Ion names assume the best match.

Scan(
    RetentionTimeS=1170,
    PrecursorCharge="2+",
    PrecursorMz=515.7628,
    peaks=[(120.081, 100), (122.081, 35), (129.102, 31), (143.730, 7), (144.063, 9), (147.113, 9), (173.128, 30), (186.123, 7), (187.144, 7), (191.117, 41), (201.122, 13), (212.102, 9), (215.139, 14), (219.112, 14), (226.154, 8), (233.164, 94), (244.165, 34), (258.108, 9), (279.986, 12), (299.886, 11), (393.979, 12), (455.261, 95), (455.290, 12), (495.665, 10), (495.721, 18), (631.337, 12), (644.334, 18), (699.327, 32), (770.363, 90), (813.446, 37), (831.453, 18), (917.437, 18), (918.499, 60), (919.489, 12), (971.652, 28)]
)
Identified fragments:
y(1): 147.113
y(2): 244.165
y(4): 455.261
y(6): 699.327
y(7): 770.363
y(8): 917.437
y(1)-H2O: 129.102
y(2)-H2O: 226.154
a(2): 233.164
int(FA-CO): 191.117
int(PN): 212.102
int(FA): 219.112
imm. F: 120.081
Candidate: LFAEDPNPK
How sure: 99%
Alternatives: none close
PTMs: none
Molecular formula: C47H71N11O15
Mass error: -2.0 ppm
Cleavages seen: 6 of 8
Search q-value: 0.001
Taxon: Spironucleus salmonicida
Observed mass: 1029.511 Da

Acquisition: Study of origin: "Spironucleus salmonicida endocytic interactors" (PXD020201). Organism of origin: Spironucleus salmonicida. The study looks at the endocytic system of Giardia lamblia and related metamonads, including clathrin heavy chain (CHC) and light chain across lineages. For Spironucleus salmonicida, HA-tagged CHC interactors were identified by native (non-cross-linked) co-immunoprecipitation, with co-IPs from non-transgenic wild-type parasites as controls. Native anti-HA co-immunoprecipitation from wild-type and HA-CHC transgenic S. salmonicida trophozoites without cross-linking; SDS-PAGE, Instant blue staining, in-gel trypsin digestion; label-free LC-MS/MS on Orbitrap Fusion Lumos; Scaffold spectral-count filtering. Conditions of this sample: extract: native anti-HA co-immunoprecipitation eluate. Peptides were produced with trypsin as the protease. Acquired on Orbitrap Fusion Lumos.